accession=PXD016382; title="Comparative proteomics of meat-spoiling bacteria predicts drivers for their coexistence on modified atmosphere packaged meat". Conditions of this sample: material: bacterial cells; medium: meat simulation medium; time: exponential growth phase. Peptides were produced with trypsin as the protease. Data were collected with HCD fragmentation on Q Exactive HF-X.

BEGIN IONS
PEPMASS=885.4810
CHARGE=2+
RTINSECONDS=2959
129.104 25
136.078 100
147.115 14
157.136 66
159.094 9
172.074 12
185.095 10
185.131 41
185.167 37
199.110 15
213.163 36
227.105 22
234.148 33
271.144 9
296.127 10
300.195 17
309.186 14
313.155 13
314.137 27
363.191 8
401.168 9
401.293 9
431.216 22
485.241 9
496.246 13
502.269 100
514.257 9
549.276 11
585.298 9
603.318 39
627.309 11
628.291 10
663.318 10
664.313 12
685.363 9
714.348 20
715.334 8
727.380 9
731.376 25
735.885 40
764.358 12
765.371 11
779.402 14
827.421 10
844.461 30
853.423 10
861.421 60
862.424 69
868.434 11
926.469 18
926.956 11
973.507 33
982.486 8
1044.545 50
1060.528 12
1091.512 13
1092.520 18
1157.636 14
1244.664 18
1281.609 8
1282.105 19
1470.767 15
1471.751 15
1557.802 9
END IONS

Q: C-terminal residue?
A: K, lysine.

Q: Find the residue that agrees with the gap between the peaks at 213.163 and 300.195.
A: With a residue mass of 87.032, serine (S) matches the gap of 87.032.

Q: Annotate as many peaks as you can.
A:
- y1, 147.115
- y2, 234.148
- y5, 502.269
- y6, 603.318
- y7, 731.376
- y8, 844.461
- y9, 973.507
- y10, 1044.545
- y11, 1157.636
- y12, 1244.664
- y14, 1470.767
- y14++, 735.885
- y15, 1557.802
- y15++, 779.402
- b2, 213.163
- b3, 300.195
- y1-H2O, 129.104
- y5-NH3, 485.241
- y7-NH3, 714.348
- y10-NH3++, 514.257
- a2, 185.167
- int. LA-CO, 157.136
- int. GN, 172.074
- int. SP, 185.095
- int. LA, 185.131
- int. TP, 199.110
- int. PE, 227.105
- int. SPE-H2O, 296.127
- int. SPE, 314.137
- int. PESLAE, 627.309

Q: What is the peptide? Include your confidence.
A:
* LVSPESLAEIQTPGNSK (prob. 99%)

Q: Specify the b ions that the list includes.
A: b2 and b3.

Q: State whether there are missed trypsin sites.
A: There are none.

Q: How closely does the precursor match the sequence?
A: Calculation gives m/z 885.4676, hence an error of +15.1 ppm.